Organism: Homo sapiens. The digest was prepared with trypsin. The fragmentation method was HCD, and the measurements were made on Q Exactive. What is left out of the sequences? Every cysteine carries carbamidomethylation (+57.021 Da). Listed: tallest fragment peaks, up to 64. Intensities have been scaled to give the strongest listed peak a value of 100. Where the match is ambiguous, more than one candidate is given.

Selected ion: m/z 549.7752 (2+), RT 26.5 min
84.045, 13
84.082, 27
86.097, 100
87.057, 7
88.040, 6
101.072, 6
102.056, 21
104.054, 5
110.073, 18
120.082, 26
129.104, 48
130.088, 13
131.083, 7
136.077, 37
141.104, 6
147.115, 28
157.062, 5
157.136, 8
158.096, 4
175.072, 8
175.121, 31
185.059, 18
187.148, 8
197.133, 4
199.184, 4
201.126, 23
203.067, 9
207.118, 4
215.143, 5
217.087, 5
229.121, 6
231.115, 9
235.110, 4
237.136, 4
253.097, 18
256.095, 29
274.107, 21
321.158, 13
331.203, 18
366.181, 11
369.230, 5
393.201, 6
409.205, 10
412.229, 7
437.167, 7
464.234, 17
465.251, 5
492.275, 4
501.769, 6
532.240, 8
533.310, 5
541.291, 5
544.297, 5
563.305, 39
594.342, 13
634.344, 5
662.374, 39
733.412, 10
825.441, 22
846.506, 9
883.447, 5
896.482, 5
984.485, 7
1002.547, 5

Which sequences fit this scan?
DSAYVVASMR
Probability correct: 99%
Other possibilities: none

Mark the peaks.
88.040: a1, 104.054: imm(M), 136.077: imm(Y), 158.096: y1-NH3, 175.072: a2, 175.121: y1, 185.059: b2-H2O, 203.067: b2, 256.095: b3-H2O, 274.107: b3, 393.201: y3, 437.167: b4, 464.234: y4, 563.305: y5, 662.374: y6, 825.441: y7, 896.482: y8

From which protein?
Phosphoenolpyruvate carboxykinase [GTP], mitochondrial (PCK2, Q16822), residues 180 to 189.

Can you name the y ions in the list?
y1, y3, y4, y5, y6, y7 and y8.

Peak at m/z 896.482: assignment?
Assignment for m/z 896.482: y8, i.e. the last 8 residues (AYVVASMR), charge 1+.

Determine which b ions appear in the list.
b2, b3 and b4.